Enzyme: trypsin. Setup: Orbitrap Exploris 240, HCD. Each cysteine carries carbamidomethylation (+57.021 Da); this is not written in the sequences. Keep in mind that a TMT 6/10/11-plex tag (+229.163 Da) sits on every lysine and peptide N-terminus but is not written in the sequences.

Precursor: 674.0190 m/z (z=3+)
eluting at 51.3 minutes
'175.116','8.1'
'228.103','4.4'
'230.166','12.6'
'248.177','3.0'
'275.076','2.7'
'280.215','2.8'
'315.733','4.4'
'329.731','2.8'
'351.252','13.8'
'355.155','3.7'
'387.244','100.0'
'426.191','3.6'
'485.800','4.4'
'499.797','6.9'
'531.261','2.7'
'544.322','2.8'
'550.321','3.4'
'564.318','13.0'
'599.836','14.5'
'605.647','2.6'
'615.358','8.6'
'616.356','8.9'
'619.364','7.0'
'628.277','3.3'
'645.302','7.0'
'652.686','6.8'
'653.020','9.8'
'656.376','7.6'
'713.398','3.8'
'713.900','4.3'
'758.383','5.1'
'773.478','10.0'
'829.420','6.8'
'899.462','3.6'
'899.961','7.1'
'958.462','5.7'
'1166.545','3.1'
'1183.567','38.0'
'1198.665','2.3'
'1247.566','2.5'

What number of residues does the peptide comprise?
A total of 13 residues.

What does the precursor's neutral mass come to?
2019.035 Da. Working: subtract the proton mass 1.00728 from the m/z, then multiply by 3.

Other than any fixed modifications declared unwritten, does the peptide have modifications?
Yes, it has oxidation on M12.

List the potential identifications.
KADPQEAINCLM[Oxidation]R 99%

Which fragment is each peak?
175.116 is y1; 230.166 is intact tag; 275.076 is int NC; 329.731 is b2 2+; 355.155 is y5 2+; 387.244 is b3 2+; 426.191 is int PQEA; 499.797 is b5 2+; 531.261 is y4-CH4SO; 564.318 is b6 2+; 599.836 is b7 2+; 645.302 is y5-CH4SO; 652.686 is p-CH4SO 3+; 653.020 is p-CH4SO 3+ M+1; 656.376 is b8 2+; 713.398 is b9 2+; 713.900 is b9 2+ M+1; 758.383 is y6-CH4SO; 773.478 is b3; 829.420 is y7-CH4SO; 958.462 is y8-CH4SO; 1183.567 is y10-CH4SO; 1198.665 is b7; 1247.566 is y10

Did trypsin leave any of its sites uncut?
The peptide has 1, after K1.

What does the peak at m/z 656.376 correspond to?
m/z: 656.376 | Ion: b8 2+ | Description: the first 8 residues (KADPQEAI), charge 2+

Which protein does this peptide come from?
Alpha-soluble NSF attachment protein (Napa, Q9DB05), residues 94 to 106.

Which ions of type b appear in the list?
b2, b3, b5, b6, b7, b8 and b9.